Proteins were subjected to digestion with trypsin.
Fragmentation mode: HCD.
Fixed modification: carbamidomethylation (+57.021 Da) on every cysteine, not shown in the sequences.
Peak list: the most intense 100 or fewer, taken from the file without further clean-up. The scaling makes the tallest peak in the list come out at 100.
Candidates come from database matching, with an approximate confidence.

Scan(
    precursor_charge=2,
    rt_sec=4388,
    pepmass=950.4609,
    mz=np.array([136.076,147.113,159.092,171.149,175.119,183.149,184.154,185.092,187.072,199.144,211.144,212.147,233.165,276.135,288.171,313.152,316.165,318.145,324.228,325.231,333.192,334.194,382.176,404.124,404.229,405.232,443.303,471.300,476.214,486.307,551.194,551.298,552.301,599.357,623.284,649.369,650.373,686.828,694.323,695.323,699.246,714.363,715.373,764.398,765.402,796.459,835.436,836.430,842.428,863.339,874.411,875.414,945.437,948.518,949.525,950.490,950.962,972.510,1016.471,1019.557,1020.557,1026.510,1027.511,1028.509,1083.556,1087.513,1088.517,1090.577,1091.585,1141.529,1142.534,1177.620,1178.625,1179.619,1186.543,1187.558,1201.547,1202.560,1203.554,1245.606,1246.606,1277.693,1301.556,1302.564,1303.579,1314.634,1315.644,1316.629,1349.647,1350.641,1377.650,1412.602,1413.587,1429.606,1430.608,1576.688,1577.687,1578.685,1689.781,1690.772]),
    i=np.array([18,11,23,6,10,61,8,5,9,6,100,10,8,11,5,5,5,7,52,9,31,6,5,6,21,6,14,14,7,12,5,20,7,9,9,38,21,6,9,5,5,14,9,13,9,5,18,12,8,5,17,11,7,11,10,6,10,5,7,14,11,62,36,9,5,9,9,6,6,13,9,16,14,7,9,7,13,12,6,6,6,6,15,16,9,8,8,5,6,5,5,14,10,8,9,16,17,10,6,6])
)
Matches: {"PLLFQCDPSGAYFAWK": "near certain"}
Chemical formula: C91H126N20O23S
Mass error: +2.5 ppm
Bonds covered: 12 of 15
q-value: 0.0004
Order not shown by the fragments: P1-L2, P8-S9, G10-A11
Peak identities:
ion	m/z
imm(Y)	136.076
y_1	147.113
imm(W)	159.092
a_2	183.149
a_2 13C	184.154
internal PS	185.092
b_2	211.144
b_2 13C	212.147
internal FQ	276.135
internal PSGA	313.152
y_2-17	316.165
b_3	324.228
b_3 13C	325.231
y_2	333.192
y_2 13C	334.194
internal AYF	382.176
internal QCD	404.124
y_3	404.229
y_3 13C	405.232
a_4	443.303
b_4	471.300
internal PSGAY	476.214
internal FQCD	551.194
y_4	551.298
y_4 13C	552.301
b_5	599.357
internal PSGAYF	623.284
y_5	714.363
y_5 13C	715.373
y_7	842.428
b_7	874.411
b_7 13C	875.414
y_9	1026.510
y_9 13C	1027.511
y_9 13C2	1028.509
y_10	1141.529
y_10 13C	1142.534
b_11	1186.543
y_11	1301.556
y_11 13C	1302.564
y_11 13C2	1303.579
y_12-17	1412.602
y_12	1429.606
y_12 13C	1430.608
y_13	1576.688
y_13 13C	1577.687
y_13 13C2	1578.685
y_14	1689.781
y_14 13C	1690.772